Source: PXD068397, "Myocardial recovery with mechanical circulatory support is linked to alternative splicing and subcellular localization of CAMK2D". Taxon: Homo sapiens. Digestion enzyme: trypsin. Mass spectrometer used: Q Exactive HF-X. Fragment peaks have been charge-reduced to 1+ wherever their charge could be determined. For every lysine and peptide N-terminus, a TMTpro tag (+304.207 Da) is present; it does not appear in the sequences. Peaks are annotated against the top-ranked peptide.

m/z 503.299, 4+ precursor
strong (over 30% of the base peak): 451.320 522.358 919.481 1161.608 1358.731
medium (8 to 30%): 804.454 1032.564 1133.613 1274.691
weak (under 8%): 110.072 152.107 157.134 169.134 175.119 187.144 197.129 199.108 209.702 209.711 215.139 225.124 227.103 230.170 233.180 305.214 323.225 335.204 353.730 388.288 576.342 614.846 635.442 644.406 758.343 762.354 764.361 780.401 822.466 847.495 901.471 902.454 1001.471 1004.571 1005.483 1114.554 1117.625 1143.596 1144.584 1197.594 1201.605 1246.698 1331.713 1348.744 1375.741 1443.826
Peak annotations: 1161.61 = b7; 919.48 = b5; 522.36 = y2; 451.32 = y1; 1274.69 = b8; 1133.61 = a7; 1032.56 = b6; 804.45 = b4; 635.44 = y3; 1375.74 = b9; 187.14 = internal-LT-28; 1246.70 = a8; 576.34 = b2; 305.21 = tag ion; 902.45 = b5-17; 197.13 = internal-LT-18; 215.14 = internal-LT; 901.47 = b5-18; 1143.60 = b7-18; 1004.57 = a6; 1144.58 = b7-17
Possible sequences:
#1 RDIDDLELTLAK (99%)
Mods: only the fixed ones
Elemental formula: C76[13C]14H154N18[15N]4O28
Share of listed intensity explained: 78%
Bonds covered: 9 of 11
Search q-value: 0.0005
Protein match: Myosin-7 (MYH7, P12883)
Observed mass: 2009.167 Da
Order not shown by the fragments: R1-D2, I3-D4